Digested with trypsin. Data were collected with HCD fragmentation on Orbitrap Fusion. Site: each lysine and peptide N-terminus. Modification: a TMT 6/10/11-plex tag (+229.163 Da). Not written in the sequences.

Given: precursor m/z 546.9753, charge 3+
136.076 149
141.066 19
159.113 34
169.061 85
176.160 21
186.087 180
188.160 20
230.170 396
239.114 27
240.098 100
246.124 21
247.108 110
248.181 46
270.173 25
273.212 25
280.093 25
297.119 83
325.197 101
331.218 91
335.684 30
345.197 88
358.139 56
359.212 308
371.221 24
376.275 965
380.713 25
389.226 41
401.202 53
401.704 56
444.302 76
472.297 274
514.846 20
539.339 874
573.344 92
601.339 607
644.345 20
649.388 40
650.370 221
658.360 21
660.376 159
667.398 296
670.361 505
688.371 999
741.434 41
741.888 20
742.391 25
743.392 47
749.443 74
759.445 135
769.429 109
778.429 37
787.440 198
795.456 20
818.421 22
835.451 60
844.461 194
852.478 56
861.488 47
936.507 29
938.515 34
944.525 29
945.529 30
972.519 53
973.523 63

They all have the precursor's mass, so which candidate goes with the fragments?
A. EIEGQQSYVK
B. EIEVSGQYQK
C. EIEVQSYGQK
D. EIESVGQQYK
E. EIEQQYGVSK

EIESVGQQYK, labeled D.

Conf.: near certain, 99%
Marked peaks:
136.076 → Y immonium
186.087 → internal GQ
230.170 → intact tag
270.173 → y2^2
331.218 → a1
359.212 → b1
376.275 → y1
444.302 → a2
472.297 → b2
539.339 → y2
573.344 → a3
601.339 → b3
649.388 → y3-H2O
650.370 → y3-NH3
660.376 → a4
667.398 → y3
670.361 → b4-H2O
688.371 → b4
759.445 → a5
769.429 → b5-H2O
778.429 → y4-NH3
787.440 → b5
795.456 → y4
835.451 → y5-NH3
844.461 → b6
852.478 → y5
944.525 → a7
945.529 → a7 M+1
972.519 → b7
973.523 → b7 M+1